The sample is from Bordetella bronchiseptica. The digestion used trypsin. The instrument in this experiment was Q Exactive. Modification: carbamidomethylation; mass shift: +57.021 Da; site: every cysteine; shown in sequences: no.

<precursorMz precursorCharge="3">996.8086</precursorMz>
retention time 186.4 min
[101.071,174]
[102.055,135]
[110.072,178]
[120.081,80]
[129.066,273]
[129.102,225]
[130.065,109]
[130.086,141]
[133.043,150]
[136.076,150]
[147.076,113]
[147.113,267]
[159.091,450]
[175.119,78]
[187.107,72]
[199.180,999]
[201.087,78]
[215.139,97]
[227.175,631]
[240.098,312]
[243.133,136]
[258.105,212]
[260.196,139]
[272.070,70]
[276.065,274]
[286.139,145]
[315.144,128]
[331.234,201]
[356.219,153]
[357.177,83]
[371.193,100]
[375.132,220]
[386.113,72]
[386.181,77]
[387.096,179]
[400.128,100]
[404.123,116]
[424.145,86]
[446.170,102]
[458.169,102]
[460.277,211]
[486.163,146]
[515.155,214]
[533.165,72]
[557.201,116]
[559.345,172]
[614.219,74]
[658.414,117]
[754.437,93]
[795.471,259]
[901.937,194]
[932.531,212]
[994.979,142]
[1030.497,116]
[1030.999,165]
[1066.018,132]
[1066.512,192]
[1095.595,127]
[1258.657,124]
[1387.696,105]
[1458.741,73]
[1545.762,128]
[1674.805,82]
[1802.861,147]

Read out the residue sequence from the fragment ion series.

For the precursor at m/z 996.8086 in charge state 3+, the neutral mass is 2987.404 Da.

With water plus a proton (19.018) as the starting point, the y ladder from the C-terminus reads:
y1 147.113: +128.095 = K
y2 260.196: +113.083 = L/I
y3 331.234: +71.038 = A
y4 460.277: +129.043 = E
y5 559.345: +99.068 = V
y6 658.414: +99.069 = V
y7 795.471: +137.057 = H
y8 932.531: +137.060 = H
y9 1095.595: +163.064 = Y
y10 1258.657: +163.062 = Y
y11 1387.696: +129.039 = E
y12 1458.741: +71.045 = A
y13 1545.762: +87.021 = S
y14 1674.805: +129.043 = E
y ion 1802.861: +128.056 = a gap that may be Q, or A + G (this step gives no order)
What remains between the final y ion and the whole peptide (MH+)? 1185.55 = a gap that this step does not resolve

Beginning at a proton (1.007), read the b ions from the N-terminus:
b2 227.175: +226.168 = a gap consistent with L/I + L/I
b3 356.219: +129.044 = E

Joining the ladders at b 356.219 and y 1802.861: 830.34 = a gap that this step does not resolve

That gives <gap 226.168>E<gap 830.34><gap 128.056>ESAEYYHHVVEALK; these steps do not settle the rest. L is written for L/I.

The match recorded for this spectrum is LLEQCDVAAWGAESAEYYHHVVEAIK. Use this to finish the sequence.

Gap 226.168 -> LL (226.168)
Gap 830.34 -> QC(cam)DVAAW (830.338)
Gap 128.056 -> GA (128.059)
Calculated mass 2987.412 Da; observed 2987.404 Da.

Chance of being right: 0.99
Fragment assignments: Imm-Q (101.071), Imm-E (102.055), Imm-H (110.072), int GA (129.066), y1-H2O (129.102), y1-NH3 (130.086), Imm-C(cam) (133.043), Imm-Y (136.076), y1 (147.113), Imm-W (159.091), a2 (199.180), int AE (201.087), int LE-CO (215.139), b2 (227.175), int LE (243.133), y2 (260.196), int CD (276.065), int DVA (286.139), int AWG (315.144), y3 (331.234), b3 (356.219), int DVAA (357.177), int LEQ (371.193), int CDV (375.132), int AAWG (386.181), int QCD (404.123), int CDVA (446.170), y4 (460.277), int EQCD (533.165), y5 (559.345), y6 (658.414), y7 (795.471), y16(2+) (901.937), y8 (932.531), y17(2+) (994.979), y18(2+) (1030.497), y18(2+) M+1 (1030.999), y19(2+) (1066.018), y19(2+) M+1 (1066.512), y9 (1095.595), y10 (1258.657), y11 (1387.696), y12 (1458.741), y13 (1545.762), y14 (1674.805), y16 (1802.861)